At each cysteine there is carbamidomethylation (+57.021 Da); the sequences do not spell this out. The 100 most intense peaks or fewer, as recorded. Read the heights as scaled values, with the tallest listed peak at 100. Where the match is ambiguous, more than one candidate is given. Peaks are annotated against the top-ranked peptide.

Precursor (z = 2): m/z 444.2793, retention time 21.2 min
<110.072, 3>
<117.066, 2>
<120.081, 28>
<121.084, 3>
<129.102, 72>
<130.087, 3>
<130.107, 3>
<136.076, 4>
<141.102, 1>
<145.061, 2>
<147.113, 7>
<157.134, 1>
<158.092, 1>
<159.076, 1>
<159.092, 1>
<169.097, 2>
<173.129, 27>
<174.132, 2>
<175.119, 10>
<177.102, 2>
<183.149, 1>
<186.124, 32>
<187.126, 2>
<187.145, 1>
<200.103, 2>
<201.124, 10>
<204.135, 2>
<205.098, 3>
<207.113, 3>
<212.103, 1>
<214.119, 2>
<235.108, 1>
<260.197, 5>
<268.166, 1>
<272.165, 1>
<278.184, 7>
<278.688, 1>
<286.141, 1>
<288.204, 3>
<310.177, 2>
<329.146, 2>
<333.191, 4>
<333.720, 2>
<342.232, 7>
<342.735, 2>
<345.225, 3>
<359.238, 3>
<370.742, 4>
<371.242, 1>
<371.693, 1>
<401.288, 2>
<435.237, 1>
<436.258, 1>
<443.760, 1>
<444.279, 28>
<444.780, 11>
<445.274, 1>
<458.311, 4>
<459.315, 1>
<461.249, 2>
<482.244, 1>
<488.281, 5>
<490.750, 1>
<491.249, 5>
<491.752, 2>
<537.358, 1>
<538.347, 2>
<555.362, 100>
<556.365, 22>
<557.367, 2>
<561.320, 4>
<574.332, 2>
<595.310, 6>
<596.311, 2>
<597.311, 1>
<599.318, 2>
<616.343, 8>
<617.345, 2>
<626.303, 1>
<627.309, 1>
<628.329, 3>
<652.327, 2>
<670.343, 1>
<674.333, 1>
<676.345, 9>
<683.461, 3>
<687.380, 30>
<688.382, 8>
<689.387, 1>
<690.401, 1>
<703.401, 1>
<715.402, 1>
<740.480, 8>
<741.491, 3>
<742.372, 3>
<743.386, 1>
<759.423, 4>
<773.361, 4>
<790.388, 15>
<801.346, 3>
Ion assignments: 120.08 immonium F, 121.08 immonium F M+1, 158.09 y1-NH3, 175.12 y1, 177.10 a2, 205.10 b2, 207.11 b4-NH3++, 268.17 internal-PLG, 272.17 b5++, 278.18 y5++, 278.69 y5++ M+1, 288.20 y2, 333.19 b3, 333.72 y6-NH3++, 342.23 y6++, 342.74 y6++ M+1, 345.23 y3, 370.74 y7++, 371.24 y7++ M+1, 444.28 prec++, 444.78 prec++ M+1, 458.31 y4, 459.32 y4 M+1, 555.36 y5, 556.37 y5 M+1, 557.37 y5 M+2, 683.46 y6, 740.48 y7
Candidates: {"FGKPLGIR": "99%"}
PTMs: none; Molecular formula: C42H70N12O9; Calculated monoisotopic mass: 886.5389 Da; Matched intensity: 44%; Bond coverage: 7 of 7
Likely co-fragmented peptide: VNDCILR, 2+, precursor 445.23. Ions: 214.12 b2, 329.15 b3, 401.29 y3, 561.32 y4, 676.35 y5, 790.39 y6

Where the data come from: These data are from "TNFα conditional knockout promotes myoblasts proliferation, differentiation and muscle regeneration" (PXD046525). Species of origin: Mus musculus. The sample: material: primary myoblasts; genotype: floxed control (Tnf flox); time: 2 days differentiation; extract: nuclear protein fraction. Cleaved with trypsin. The fragmentation method was HCD, and the measurements were made on Orbitrap Exploris 480.